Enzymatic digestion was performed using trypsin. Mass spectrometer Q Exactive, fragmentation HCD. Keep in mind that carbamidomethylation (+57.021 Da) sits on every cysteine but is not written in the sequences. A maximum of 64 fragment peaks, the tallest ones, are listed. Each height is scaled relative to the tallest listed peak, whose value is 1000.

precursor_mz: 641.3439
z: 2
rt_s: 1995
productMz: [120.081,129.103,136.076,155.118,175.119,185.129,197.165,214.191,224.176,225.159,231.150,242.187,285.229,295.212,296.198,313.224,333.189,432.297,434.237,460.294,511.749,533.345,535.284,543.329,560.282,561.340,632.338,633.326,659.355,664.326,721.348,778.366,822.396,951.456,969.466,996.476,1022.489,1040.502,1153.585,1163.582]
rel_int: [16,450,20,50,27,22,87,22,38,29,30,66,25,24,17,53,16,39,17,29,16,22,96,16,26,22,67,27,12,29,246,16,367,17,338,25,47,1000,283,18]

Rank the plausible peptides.
KIAFTGETTTGR
Probability correct: 99%

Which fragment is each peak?
120.08 (immonium F) | 175.12 (y1+) | 185.13 (int IA) | 214.19 (a2+) | 224.18 (b2-H2O+) | 225.16 (b2-NH3+) | 242.19 (b2+) | 285.23 (a3+) | 295.21 (b3-H2O+) | 296.20 (b3-NH3+) | 313.22 (b3+) | 333.19 (y3+) | 432.30 (a4+) | 434.24 (y4+) | 460.29 (b4+) | 511.75 (y10-H2O++) | 533.35 (a5+) | 535.28 (y5+) | 543.33 (b5-H2O+) | 561.34 (b5+) | 632.34 (prec-H2O++) | 664.33 (y6+) | 721.35 (y7+) | 822.40 (y8+) | 951.46 (y9-H2O+) | 969.47 (y9+) | 1022.49 (y10-H2O+) | 1040.50 (y10+) | 1153.59 (y11+)